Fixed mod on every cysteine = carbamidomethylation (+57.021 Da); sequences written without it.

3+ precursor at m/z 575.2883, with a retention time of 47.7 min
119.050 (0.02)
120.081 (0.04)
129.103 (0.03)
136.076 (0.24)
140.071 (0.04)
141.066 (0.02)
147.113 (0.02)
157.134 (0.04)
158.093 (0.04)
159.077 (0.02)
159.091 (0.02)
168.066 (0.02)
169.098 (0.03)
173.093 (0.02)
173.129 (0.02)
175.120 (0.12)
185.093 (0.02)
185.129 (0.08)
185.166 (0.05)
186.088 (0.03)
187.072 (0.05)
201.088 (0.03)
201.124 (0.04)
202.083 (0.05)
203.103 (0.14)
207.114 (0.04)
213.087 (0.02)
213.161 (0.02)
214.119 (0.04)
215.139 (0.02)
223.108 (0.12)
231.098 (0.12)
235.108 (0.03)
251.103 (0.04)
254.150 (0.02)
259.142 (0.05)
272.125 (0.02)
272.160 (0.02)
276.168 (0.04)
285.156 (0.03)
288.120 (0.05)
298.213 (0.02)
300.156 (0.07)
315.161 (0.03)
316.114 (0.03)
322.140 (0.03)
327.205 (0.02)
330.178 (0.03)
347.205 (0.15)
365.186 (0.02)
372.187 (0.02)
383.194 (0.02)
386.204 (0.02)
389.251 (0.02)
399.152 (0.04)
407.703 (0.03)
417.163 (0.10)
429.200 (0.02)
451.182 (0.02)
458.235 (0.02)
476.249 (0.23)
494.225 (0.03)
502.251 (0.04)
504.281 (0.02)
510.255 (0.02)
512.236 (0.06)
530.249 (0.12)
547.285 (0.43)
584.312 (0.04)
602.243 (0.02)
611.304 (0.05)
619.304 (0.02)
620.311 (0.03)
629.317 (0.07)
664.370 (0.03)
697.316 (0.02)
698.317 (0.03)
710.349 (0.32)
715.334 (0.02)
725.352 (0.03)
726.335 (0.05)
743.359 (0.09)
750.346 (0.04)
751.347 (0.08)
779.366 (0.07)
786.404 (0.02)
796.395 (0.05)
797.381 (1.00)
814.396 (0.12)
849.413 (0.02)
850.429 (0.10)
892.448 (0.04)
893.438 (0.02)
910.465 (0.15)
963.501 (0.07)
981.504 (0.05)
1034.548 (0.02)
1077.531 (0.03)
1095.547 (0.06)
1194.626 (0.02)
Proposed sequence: TEGEIVNALSYAEATR (prob. 0.99)
Modified residues: none; Elemental formula: C73H118N20O28; Precursor mass error: +0.4 ppm; Matched intensity: 81%; Backbone bonds with an ion: 14 of 15; Species: Gibberella zeae; Residues the ladder does not order: T1-E2
Marked peaks: 175.12 = y1; 276.17 = y2; 347.21 = y3; 476.25 = y4; 547.29 = y5; 710.35 = y6; 797.38 = y7; 910.47 = y8; 981.50 = y9; 1095.55 = y10; 1194.63 = y11; 231.10 = b2; 288.12 = b3; 417.16 = b4; 530.25 = b5; 629.32 = b6; 743.36 = b7; 814.40 = b8; 158.09 = y1-NH3; 259.14 = y2-NH3; 330.18 = y3-NH3; 458.24 = y4-H2O; 779.37 = y7-H2O; 892.45 = y8-H2O; 893.44 = y8-NH3; 963.50 = y9-H2O; 1077.53 = y10-H2O; 213.09 = b2-H2O; 399.15 = b4-H2O; 512.24 = b5-H2O; 611.30 = b6-H2O; 725.35 = b7-H2O; 726.34 = b7-NH3; 203.10 = a2; 502.25 = a5; 786.40 = a8; 159.08 = internal-EG-CO; 173.09 = internal-AT; 173.13 = internal-LS-CO; 185.17 = internal-IV-CO; 186.09 = internal-NA; 187.07 = internal-EG; 201.09 = internal-AE; 201.12 = internal-LS; 207.11 = internal-YA-CO; 213.16 = internal-IV; 214.12 = internal-VN; 223.11 = internal-SY-CO; 235.11 = internal-YA; 251.10 = internal-SY; 254.15 = internal-ALS-H2O; 272.13 = internal-AEA; 272.16 = internal-ALS; 285.16 = internal-VNA; 300.16 = internal-GEI; 316.11 = internal-EGE; 322.14 = internal-SYA; 327.21 = internal-IVN; 386.20 = internal-NALS; 429.20 = internal-EGEI; 451.18 = internal-SYAE; 136.08 = Y immonium
Probable second peptide in the scan: IALVMDDLTR/2 at m/z 573.81, with 185.13 = b2; 298.21 = b3; 389.25 = y3; 504.28 = y4; 619.30 = y5; 750.35 = y6; 849.41 = y7

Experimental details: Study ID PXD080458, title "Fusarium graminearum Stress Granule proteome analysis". Source species: Fusarium graminearum. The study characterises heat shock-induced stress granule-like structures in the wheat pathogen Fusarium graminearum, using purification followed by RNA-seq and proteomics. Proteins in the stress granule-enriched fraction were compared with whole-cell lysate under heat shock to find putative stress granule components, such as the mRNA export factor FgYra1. The sample: extract: stress granule-enriched fraction. Proteolysis: trypsin. These spectra were measured on Q Exactive.